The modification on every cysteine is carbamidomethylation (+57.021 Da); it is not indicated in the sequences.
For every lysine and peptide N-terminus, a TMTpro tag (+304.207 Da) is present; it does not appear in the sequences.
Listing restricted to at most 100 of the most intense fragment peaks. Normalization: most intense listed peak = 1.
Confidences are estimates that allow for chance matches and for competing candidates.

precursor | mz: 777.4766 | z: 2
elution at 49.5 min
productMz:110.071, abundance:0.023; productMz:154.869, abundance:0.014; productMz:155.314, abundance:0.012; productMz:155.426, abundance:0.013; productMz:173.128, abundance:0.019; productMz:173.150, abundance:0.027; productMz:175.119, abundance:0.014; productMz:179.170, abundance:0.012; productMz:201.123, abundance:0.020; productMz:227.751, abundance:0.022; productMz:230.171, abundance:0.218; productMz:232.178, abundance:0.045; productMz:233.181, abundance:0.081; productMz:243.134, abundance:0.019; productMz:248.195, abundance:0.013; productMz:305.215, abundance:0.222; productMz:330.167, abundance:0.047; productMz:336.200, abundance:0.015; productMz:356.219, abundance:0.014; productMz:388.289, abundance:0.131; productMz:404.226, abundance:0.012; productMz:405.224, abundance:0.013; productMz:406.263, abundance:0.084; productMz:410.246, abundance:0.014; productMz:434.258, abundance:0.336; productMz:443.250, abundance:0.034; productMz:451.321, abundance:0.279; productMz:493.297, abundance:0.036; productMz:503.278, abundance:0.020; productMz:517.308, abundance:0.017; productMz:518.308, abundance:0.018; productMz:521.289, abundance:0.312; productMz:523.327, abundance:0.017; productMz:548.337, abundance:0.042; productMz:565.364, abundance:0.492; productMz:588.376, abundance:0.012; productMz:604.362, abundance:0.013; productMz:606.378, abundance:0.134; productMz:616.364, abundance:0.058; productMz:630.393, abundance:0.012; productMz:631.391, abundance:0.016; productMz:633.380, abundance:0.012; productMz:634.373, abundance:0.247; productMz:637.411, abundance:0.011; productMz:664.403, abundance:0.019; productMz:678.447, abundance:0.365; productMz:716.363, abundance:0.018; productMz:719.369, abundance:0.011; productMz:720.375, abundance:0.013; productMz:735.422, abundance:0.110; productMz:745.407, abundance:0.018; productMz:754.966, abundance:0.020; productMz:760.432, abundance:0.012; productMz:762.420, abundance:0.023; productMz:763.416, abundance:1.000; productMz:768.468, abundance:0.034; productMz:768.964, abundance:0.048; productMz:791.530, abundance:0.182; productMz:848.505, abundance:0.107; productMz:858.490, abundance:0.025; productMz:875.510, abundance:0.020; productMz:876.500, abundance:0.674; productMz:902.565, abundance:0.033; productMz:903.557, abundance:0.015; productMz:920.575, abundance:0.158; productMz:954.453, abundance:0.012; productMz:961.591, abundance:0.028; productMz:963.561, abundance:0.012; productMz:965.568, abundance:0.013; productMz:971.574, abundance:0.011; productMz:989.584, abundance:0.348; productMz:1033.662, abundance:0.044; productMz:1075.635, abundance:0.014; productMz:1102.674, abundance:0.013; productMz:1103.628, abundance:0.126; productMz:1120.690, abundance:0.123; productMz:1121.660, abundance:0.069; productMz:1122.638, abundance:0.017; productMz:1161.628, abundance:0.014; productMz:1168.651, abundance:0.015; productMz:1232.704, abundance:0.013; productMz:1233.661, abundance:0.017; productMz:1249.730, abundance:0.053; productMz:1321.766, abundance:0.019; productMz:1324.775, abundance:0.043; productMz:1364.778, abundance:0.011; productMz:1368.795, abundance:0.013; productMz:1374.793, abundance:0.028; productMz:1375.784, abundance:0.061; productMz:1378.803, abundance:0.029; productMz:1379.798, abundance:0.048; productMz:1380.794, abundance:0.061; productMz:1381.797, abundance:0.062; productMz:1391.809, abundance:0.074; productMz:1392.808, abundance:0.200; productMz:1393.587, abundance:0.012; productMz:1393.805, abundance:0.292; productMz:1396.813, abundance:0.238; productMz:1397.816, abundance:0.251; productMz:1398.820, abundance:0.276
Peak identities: 173.128 = int SI-CO, 201.123 = int SI, 243.134 = int IE, 305.215 = tag ion, 330.167 = int SIE, 356.219 = int IEI, 406.263 = a(1), 434.258 = b(1), 443.250 = int SIEI, 451.321 = y(1), 493.297 = a(2), 503.278 = b(2)-H2O, 521.289 = b(2), 548.337 = y(2)-NH3, 565.364 = y(2), 606.378 = a(3), 616.364 = b(3)-H2O, 634.373 = b(3), 678.447 = y(3), 735.422 = a(4), 745.407 = b(4)-H2O, 763.416 = b(4), 768.468 = precursor-H2O++, 768.964 = precursor-NH3++, 791.530 = y(4), 848.505 = a(5), 858.490 = b(5)-H2O, 876.500 = b(5), 902.565 = y(5)-H2O, 920.575 = y(5), 961.591 = a(6), 971.574 = b(6)-H2O, 989.584 = b(6), 1033.662 = y(6), 1075.635 = a(7), 1102.674 = y(7)-H2O, 1103.628 = b(7), 1120.690 = y(7)
Leading candidate: ESIEIINK
Est. probability: 99%
Mods: only the fixed ones
Monoisotopic mass: 1552.9322 Da
Error: +4.2 ppm
Explained intensity: 67%
Protein's organism: Homo sapiens
Measured neutral mass: 1552.939 Da
Residues whose order the peaks leave open: none

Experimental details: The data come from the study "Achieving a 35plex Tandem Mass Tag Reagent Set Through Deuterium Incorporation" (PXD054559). Organism: Homo sapiens. Sample details: material: cells. Proteins were cut into peptides with trypsin. The fragmentation method was HCD.